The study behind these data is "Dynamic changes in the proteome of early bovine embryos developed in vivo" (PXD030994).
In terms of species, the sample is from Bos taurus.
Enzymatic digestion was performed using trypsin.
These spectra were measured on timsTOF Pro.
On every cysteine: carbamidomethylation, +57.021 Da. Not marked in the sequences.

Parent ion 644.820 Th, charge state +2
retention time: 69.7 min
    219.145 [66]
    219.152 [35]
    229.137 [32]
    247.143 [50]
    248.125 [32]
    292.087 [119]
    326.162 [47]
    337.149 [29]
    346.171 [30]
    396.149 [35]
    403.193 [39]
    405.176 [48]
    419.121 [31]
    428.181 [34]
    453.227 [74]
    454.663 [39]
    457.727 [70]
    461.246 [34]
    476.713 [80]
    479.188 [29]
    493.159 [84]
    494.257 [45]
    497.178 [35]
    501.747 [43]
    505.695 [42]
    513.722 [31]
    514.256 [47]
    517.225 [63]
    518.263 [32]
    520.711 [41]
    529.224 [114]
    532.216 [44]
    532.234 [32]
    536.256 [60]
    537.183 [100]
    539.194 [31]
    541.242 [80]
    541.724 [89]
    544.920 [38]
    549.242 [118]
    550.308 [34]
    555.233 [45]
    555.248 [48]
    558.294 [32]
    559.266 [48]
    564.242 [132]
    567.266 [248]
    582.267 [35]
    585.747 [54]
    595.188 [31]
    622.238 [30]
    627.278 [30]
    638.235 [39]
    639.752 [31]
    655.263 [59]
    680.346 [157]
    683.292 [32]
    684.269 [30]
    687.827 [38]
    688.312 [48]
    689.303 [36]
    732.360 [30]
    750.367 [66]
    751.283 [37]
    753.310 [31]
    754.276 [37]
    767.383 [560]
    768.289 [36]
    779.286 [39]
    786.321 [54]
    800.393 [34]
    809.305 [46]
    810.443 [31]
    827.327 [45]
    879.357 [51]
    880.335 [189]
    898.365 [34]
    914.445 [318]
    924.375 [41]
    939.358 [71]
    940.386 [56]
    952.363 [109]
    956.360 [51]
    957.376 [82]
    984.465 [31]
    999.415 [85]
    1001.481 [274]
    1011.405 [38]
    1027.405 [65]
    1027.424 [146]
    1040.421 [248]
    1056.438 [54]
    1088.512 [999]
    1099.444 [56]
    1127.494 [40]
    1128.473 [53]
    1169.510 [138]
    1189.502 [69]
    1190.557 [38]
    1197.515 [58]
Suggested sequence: VTSSFSLNMFR (99%)
Monoisotopic mass: 1287.6282 Da | Bond coverage: 7 of 10 | Species: Bos taurus | Neutral mass: 1287.625 Da
Assignments: y3 453.227 | y7(2+) 457.727 | y9-NH3(2+) 536.256 | y4 567.266 | y5 680.346 | y6-NH3 750.367 | y6 767.383 | y7 914.445 | y8-NH3 984.465 | y8 1001.481 | y9 1088.512